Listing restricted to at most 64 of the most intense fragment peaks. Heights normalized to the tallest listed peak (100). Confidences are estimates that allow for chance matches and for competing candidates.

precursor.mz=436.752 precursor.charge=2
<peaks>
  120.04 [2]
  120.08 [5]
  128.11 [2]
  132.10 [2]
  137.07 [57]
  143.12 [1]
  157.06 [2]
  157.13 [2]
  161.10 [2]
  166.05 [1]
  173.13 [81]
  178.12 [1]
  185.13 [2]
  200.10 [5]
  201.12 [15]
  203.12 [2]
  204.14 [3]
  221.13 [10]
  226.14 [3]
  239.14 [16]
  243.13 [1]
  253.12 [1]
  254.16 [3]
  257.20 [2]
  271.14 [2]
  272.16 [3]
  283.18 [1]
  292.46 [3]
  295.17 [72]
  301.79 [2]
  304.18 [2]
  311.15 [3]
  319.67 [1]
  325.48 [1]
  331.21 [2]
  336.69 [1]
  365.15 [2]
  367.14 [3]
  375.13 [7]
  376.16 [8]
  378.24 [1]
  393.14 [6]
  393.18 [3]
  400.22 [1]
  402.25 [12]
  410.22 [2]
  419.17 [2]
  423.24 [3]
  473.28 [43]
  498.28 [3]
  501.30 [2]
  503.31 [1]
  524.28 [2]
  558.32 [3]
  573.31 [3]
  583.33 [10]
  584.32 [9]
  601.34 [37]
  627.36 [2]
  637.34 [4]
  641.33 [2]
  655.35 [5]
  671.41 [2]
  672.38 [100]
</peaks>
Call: SLAQAARGV - highly likely
PTMs: none
Chemical formula: C36H65N13O12
Share of listed intensity explained: 54%
Bond coverage: 5 of 8
Species: Homo sapiens
Observed mass: 871.489 Da
Explained peaks:
| m/z | ion |
|---|---|
| 157.13 | LA-CO internal |
| 173.13 | a2 |
| 185.13 | LA internal |
| 200.10 | AQ internal |
| 201.12 | b2 |
| 271.14 | AQA internal |
| 272.16 | b3 |
| 331.21 | y3 |
| 336.69 | y7++ |
| 400.22 | b4 |
| 402.25 | y4 |
| 473.28 | y5 |
| 524.28 | b6-H2O |
| 584.32 | y6-NH3 |
| 601.34 | y6 |
| 655.35 | y7-NH3 |
| 672.38 | y7 |

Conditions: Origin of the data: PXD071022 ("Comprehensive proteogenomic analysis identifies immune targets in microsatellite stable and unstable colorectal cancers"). Sample origin: Homo sapiens. Conditions of this sample: material: primary tumor tissue (colon); clinical group: colorectal adenocarcinoma; extract: HLA class I peptides (W6/32 immunoprecipitation). Take into account that no protease digestion was applied to these peptides. Data acquired on Orbitrap Ascend.